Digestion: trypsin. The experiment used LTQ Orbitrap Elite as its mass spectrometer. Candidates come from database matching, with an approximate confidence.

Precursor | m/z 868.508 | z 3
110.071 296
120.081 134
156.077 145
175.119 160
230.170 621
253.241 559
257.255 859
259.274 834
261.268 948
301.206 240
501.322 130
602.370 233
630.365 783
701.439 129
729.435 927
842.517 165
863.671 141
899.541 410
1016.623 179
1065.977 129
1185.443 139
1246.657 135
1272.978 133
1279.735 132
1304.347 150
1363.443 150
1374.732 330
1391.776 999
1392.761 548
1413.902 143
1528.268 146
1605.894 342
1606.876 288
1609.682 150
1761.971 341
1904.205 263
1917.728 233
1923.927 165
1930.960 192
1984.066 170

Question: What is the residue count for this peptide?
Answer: 19 amino acid residues.

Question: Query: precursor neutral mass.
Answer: A neutral mass of 2602.502 Da follows from (m/z − 1.00728) × 3.

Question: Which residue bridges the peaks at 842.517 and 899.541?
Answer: The gap is 57.024, which matches glycine (G), residue mass 57.021.

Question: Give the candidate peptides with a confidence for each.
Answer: [+229.1629]-ALSEVIGVTLPYDK[+229.1629]LEEIR - near certain

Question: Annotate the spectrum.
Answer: 175.119 y1, 230.170 whole tag, 301.206 b1, 501.322 b3, 602.370 a4, 630.365 b4, 701.439 a5, 729.435 b5, 842.517 b6, 899.541 b7, 1016.623 y6, 1374.732 y9-NH3, 1391.776 y9, 1605.894 y11, 1761.971 y13

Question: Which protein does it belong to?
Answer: NADH-ubiquinone oxidoreductase 75 kDa subunit, mitochondrial (MGAL_10B061494, A0A8B6H6W6), residues 719 to 737.